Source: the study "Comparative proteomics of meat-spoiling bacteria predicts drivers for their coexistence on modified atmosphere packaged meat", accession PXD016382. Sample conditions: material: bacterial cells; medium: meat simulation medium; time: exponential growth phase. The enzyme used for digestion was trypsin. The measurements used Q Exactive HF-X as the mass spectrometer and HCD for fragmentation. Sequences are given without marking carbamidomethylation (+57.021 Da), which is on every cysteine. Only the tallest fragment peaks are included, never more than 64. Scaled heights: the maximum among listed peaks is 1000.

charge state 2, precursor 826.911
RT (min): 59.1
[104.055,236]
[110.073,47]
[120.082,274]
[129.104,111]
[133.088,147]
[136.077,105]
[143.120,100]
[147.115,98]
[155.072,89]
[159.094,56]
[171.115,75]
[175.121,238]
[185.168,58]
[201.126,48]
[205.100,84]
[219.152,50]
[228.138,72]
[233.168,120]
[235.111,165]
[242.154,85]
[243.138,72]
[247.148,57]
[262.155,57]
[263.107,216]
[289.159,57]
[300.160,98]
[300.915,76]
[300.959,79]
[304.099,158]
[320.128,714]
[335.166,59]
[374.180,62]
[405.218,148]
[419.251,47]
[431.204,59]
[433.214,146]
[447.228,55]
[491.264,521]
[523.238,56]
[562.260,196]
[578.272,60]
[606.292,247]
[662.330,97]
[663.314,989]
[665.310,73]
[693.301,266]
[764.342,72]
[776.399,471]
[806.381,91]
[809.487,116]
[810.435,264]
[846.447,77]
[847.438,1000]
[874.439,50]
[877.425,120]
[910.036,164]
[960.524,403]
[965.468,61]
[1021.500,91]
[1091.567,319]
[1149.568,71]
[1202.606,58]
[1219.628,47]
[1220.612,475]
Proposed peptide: DFGIEMIAIGN[+0.9840]GTASR, 99%
Modifications: deamidation on N11; Chemical formula: C70H113N19O25S; Calculated monoisotopic mass: 1651.7876 Da; Share of listed intensity explained: 75%; Bond coverage: 12 of 15; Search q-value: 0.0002; Protein: Tex family protein (RAK27_02240, A0AAW9K2F2); Observed mass: 1651.807 Da; Order not fixed by the main ion series: D1-F2, G12-A14
Assigned peaks:
104.055  imm M
120.082  imm F
143.120  GI-CO internal
171.115  GI internal
175.121  y1
205.100  FG internal
235.111  a2
242.154  AIG internal
243.138  IE internal
262.155  y2
263.107  b2
300.160  GIE internal
320.128  b3
374.180  IEM internal
405.218  a4
431.204  GIEM internal
433.214  b4
447.228  FGIE internal
491.264  y5
562.260  b5
606.292  y6
663.314  y7
665.310  a6
693.301  b6
776.399  y8
806.381  b7
847.438  y9
877.425  b8
960.524  y10
1091.567  y11
1202.606  y12-H2O
1220.612  y12